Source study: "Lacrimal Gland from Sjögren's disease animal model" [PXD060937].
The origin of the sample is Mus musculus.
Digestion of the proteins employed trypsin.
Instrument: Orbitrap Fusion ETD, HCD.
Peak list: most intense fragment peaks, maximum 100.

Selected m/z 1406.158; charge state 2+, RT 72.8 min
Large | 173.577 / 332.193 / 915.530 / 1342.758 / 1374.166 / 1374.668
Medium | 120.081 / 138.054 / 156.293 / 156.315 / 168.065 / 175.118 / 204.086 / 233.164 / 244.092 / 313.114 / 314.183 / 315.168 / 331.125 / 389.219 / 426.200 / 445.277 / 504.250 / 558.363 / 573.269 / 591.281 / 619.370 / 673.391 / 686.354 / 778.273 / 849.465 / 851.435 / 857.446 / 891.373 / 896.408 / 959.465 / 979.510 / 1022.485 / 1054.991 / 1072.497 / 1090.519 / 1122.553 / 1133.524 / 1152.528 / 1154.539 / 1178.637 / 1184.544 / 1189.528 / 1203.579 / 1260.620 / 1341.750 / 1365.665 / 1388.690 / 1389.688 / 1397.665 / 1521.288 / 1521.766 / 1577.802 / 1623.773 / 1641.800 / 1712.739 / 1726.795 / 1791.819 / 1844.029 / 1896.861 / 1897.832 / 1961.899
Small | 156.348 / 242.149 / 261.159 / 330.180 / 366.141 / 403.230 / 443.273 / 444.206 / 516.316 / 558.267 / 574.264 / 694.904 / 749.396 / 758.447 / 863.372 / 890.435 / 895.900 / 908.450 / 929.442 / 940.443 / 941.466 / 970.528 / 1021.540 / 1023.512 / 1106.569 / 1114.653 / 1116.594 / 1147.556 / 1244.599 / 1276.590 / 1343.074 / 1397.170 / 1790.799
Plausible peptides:
* FIQDSIFGLC[Methylthio]PHM[Oxidation]TEDNKDLIQGK (99%)
Modified residues: methylthio (MMTS) blocking on C10 and oxidation on M13
Elemental formula: C122H191N31O39S3
Monoisotopic mass: 2810.3078 Da
Backbone bonds with an ion: 13 of 23
Source protein: Protein disulfide-isomerase A3 (Pdia3, P27773)
Protein positions: 235-258
Neutral mass: 2810.301 Da
Stretches of unproven order: F1-I2, I6-F7, P11-D16, N17-K18, Q22-K24
Annotated peaks:
1374.668 → prec-64^2+ isotope
1374.166 → prec-64^2+
915.530 → y_8
332.193 → y_3
558.363 → y_5
1389.688 → y_12-18
445.277 → y_4
1397.665 → prec-17^2+
591.281 → b_5
1577.802 → y_14-64
673.391 → y_6
315.168 → y_3-17
573.269 → b_5-18
1641.800 → y_14
314.183 → y_3-18
233.164 → a_2
1154.539 → y_20^2+
686.354 → b_6-18
1122.553 → y_20-64^2+
851.435 → b_7
389.219 → b_3
1623.773 → y_14-18
896.408 → y_15^2+ isotope
120.081 → Imm-F
313.114 → internal QDS-18
1152.528 → b_10-18
1726.795 → y_15-64
331.125 → internal QDS
504.250 → b_4
908.450 → b_8
1021.540 → b_9
1397.170 → prec-18^2+
261.159 → b_2
890.435 → b_8-18
1790.799 → y_15
895.900 → y_15^2+